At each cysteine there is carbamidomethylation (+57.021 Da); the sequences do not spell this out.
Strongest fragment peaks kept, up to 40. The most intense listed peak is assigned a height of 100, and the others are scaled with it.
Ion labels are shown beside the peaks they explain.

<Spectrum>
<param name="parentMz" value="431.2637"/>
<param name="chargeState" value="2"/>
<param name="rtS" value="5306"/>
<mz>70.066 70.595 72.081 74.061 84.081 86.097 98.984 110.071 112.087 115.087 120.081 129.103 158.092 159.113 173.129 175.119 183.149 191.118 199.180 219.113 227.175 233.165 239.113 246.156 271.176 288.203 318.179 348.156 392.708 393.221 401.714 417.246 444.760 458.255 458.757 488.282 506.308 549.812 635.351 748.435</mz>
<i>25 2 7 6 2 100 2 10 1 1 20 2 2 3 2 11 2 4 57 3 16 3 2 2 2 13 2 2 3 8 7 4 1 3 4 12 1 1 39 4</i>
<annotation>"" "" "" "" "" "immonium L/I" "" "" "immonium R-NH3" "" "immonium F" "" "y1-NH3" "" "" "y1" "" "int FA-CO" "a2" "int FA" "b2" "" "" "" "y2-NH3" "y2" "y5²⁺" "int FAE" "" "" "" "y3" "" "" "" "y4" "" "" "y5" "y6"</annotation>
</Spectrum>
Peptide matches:
- LLFAELR (prob. 0.99)
Molecular formula: C41H68N10O10
Error: +1.0 ppm
Source protein: Transmembrane protein 33 (NEMVEDRAFT_v1g107256, A7S746)
Taxon: Nematostella vectensis
Measured neutral mass: 860.513 Da

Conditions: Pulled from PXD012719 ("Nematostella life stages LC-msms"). The sample under study is from Nematostella vectensis. The study compares proteomes, especially toxin abundances, across life stages of the sea anemone Nematostella vectensis. Unfertilized eggs (4 replicates) were re-run separately from other stages to avoid carry-over of abundant adult toxins, and one adult female sample was re-run for comparability with the earlier dataset. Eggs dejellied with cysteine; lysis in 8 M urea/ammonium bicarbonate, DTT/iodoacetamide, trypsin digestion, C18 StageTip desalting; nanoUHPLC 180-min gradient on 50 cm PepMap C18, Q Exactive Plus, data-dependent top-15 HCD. Proteins were cut into peptides with trypsin. The method of fragmentation was HCD.